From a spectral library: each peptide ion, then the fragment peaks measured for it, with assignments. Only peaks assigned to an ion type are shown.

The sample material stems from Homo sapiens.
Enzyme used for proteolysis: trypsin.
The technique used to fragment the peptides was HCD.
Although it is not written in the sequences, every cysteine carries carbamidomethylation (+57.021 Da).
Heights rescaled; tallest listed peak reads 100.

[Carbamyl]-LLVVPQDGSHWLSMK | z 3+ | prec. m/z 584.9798
101.071 5 immonium Q
129.103 52 a1
130.087 7 y1-NH3
147.113 15 y1
157.098 55 b1
159.092 8 immonium W
171.150 9 int. VV-CO
185.165 8 int. LV-CO
199.144 5 int. VV
201.124 8 int. LS
213.160 13 int. LV
226.119 17 int. PQ
270.182 38 b2
341.145 7 int. PQD
365.186 12 y3
369.250 13 b3
594.779 6 y10^2
634.299 6 y11-H2O^2
643.303 100 y11^2
664.347 7 y5
692.838 13 y12^2
945.458 7 y8
1060.489 15 y9
1188.539 7 y10
1285.603 13 y11
Assignment confidence: firm, 99%

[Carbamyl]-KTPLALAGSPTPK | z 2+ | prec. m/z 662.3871
129.103 41 y1-H2O
147.113 7 y1
172.108 15 b1
183.150 8 int. PL-CO
185.129 15 int. LA
211.143 7 int. PL
244.166 33 y2
255.145 13 b2-H2O
256.128 4 b2-NH3
273.156 10 b2
282.181 4 int. PLA
424.256 4 y4-H2O
526.313 17 y11^2
567.827 5 y12-H2O^2
568.320 8 y12-NH3^2
576.831 8 y12^2
586.318 23 y6
653.875 11 precursor-NH3^2
657.358 34 y7
770.441 36 y8
841.479 37 y9
954.558 15 y10
1033.596 8 y11-H2O
1051.616 100 y11
1152.654 10 y12
Assignment confidence: firm, 99%

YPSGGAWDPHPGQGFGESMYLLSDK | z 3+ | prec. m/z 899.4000
201.124 23 int. LS
233.128 29 a2
235.119 82 int. PH
261.122 27 b2
283.140 16 int. PGQ
348.156 12 b3
349.172 34 y3
370.172 14 int. PSGGA
462.258 22 y4
533.235 12 b6
738.402 12 y6
814.885 64 y15^2
834.340 100 b8
905.385 15 b18-H2O^2
923.438 13 y17-NH3^2
931.942 90 y17^2
956.472 13 y8
1068.454 22 b10
1142.543 19 y10
1218.541 18 y23^2
1219.044 32 y23^2 iso1
1346.622 24 y12
1531.699 13 y14
1628.766 93 y15
Assignment confidence: good, 90%